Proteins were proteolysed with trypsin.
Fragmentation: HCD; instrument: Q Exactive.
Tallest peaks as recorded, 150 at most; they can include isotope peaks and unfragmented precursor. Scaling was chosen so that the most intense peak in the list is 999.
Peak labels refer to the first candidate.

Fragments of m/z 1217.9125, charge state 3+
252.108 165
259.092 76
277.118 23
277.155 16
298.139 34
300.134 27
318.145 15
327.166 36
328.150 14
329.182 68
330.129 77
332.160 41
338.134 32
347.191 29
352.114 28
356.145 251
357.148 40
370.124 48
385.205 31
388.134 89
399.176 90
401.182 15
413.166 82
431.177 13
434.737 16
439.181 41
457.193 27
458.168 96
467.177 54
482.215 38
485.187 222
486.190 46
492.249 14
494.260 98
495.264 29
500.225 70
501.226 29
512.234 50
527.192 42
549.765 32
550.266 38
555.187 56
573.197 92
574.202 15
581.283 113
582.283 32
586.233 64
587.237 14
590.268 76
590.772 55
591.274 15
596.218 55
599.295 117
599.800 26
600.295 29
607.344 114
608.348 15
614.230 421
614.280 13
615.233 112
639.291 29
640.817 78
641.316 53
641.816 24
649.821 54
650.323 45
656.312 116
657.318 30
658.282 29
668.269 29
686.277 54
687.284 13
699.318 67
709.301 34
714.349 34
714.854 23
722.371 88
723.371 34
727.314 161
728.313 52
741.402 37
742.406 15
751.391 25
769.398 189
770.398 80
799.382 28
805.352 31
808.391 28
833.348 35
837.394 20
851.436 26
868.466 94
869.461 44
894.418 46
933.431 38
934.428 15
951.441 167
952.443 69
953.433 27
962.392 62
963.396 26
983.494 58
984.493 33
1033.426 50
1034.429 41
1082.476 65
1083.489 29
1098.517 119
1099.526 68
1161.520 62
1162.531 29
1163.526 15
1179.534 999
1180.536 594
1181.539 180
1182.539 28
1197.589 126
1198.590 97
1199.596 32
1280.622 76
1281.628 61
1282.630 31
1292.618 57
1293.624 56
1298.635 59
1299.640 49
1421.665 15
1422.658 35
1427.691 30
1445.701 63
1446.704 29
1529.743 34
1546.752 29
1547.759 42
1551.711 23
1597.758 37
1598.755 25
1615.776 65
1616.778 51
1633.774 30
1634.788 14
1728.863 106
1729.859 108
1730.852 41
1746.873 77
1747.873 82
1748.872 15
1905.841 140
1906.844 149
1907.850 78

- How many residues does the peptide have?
  Number of residues: 33.

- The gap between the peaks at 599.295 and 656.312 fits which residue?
  That is a gap of 57.017, so it matches glycine (G) (residue mass 57.021).

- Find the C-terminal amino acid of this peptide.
  Lysine [K].

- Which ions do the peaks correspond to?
    1179.534 y11
  1180.536 y11 isotope
  614.230 int PEEEE
  356.145 int PEE
  485.187 int PEEE
  769.398 b7
  1181.539 y11 2nd isotope
  951.441 y9
  252.108 b2
  727.314 int PEEEEI
  1906.844 y17 isotope
  1905.841 y17
  1197.589 b11
  1098.517 b10
  599.295 b5
  656.312 b6
  607.344 y5
  581.283 b5-H2O
  615.233 int PEEEE isotope
  1729.859 b16-H2O isotope
  1728.863 b16-H2O
  494.260 y4
  1198.590 b11 isotope
  458.168 int PMGGD
  868.466 b8
  573.197 int PMGGDD
  399.176 b3
  388.134 int EEE
  722.371 y6
  1747.873 b16 isotope
  770.398 b7 isotope
  1907.850 y17 2nd isotope
  640.817 b12-H2O++
  1746.873 b16
  330.129 int VDD
  259.092 int EE
  1280.622 b12-H2O
  590.268 y11++
  500.225 b4
  952.443 y9 isotope
  329.182 y3-H2O
  1099.526 b10 isotope
  1082.476 y10
  1615.776 b15-H2O
  1445.701 b13
  1161.520 y11-H2O
  1281.628 b12-H2O isotope
  1298.635 b12
  983.494 b9
  1292.618 y12
  1293.624 y12 isotope
  590.772 y11++ isotope
  649.821 b12++
  641.316 b12-H2O++ isotope
  728.313 int PEEEEI isotope
  1616.778 b15-H2O isotope
  1299.640 b12 isotope
  370.124 int EEE-H2O
  894.418 y8
  486.190 int PEEE isotope
  650.323 b12++ isotope
  1547.759 b14 isotope
  1730.852 b16-H2O 2nd isotope
  357.148 int PEE isotope
  482.215 b4-H2O
  933.431 y9-H2O
  550.266 b10++ isotope
  741.402 a7
  723.371 y6 isotope
  714.349 b13-H2O++
  984.493 b9 isotope
  338.134 int PEE-H2O
  1199.596 b11 2nd isotope
  549.765 b10++
  582.283 b5-H2O isotope
  1282.630 b12-H2O 2nd isotope
  385.205 b7++
  1633.774 b15
  1427.691 b13-H2O
  657.318 b6 isotope
  1446.704 b13 isotope
  495.264 y4 isotope
  501.226 b4 isotope
  1083.489 y10 isotope
  347.191 y3
  639.291 b6-NH3
  1162.531 y11-H2O isotope
  600.295 b5 isotope
  1546.752 b14
  1182.539 y11 3rd isotope
  808.391 b15-H2O++
  953.433 y17++
  851.436 b8-NH3
  751.391 b7-H2O
  641.816 b12-H2O++ 2nd isotope
  277.118 int FE
  714.854 b13-H2O++ isotope
  837.394 y7
  434.737 b8++
  608.348 y5 isotope
  742.406 a7 isotope
  934.428 y9-H2O isotope
  1421.665 y13
  1748.872 b16 2nd isotope
  574.202 int PMGGDD isotope
  1163.526 y11-H2O 2nd isotope
  591.274 y11++ 2nd isotope
  1634.788 b15 isotope
  492.249 b9++
  431.177 int DDVT

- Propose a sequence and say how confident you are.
  NHFTVGIVDDVTFTSLPEEEEIPMGGDDLFEAK (99%)

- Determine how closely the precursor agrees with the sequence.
  Expected m/z 1217.9064; deviation +5.0 ppm.

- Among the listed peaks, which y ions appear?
  y3, y4, y5, y6, y7, y8, y9, y10, y11, y12, y13 and y17.